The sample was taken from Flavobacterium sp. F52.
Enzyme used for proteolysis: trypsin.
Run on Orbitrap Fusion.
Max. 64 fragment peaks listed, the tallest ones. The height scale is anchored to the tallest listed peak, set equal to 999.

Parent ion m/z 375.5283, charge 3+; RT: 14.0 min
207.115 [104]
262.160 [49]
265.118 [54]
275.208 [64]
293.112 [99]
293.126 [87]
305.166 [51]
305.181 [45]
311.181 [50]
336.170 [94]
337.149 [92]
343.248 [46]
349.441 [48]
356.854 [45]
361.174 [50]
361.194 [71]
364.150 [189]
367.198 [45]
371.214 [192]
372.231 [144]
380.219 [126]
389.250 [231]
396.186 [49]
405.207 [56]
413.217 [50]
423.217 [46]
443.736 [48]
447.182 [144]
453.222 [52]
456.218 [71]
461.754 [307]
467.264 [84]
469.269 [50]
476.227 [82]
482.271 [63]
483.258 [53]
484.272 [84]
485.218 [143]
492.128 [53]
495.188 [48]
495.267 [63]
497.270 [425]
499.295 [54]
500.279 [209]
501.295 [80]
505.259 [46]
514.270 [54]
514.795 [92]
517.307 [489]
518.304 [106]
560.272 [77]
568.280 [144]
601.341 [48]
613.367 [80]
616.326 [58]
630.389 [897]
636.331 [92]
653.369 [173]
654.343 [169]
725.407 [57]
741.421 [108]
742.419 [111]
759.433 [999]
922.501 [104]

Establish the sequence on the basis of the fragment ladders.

At charge 3+, a precursor m/z of 375.5283 gives a neutral mass of 1123.563 Da.

Start at 19.018 (water plus a proton) and follow the y series from the C-terminus:
y2 275.208: +256.190 = tentatively K + K
y3 389.250: +114.042 = N
y4 517.307: +128.057 = Q
y5 630.389: +113.082 = L/I
y6 759.433: +129.044 = E
y7 922.501: +163.068 = Y
Taking the last y ion from MH+ leaves 202.07 = a gap that fits A + M, or D + S (order open)

What the steps support is [202.07]YELQN[256.190]; they leave the rest open. L stands for leucine or isoleucine, which have the same mass.

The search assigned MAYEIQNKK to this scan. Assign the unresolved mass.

MA weighs 202.078, for the gap of 202.07.
KK weighs 256.190, for the gap of 256.190.
Peptide mass: 1123.570 Da (calculated).

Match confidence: 0.99
Matched peaks:
m/z 265.118: internal YE-CO
m/z 275.208: y2
m/z 293.112: internal YE
m/z 364.150: internal AYE
m/z 371.214: y6-H2O²⁺
m/z 380.219: y6²⁺
m/z 389.250: y3
m/z 461.754: y7²⁺
m/z 495.188: b4
m/z 497.270: y8²⁺
m/z 499.295: y4-H2O
m/z 500.279: y4-NH3
m/z 517.307: y4
m/z 613.367: y5-NH3
m/z 630.389: y5
m/z 741.421: y6-H2O
m/z 759.433: y6
m/z 922.501: y7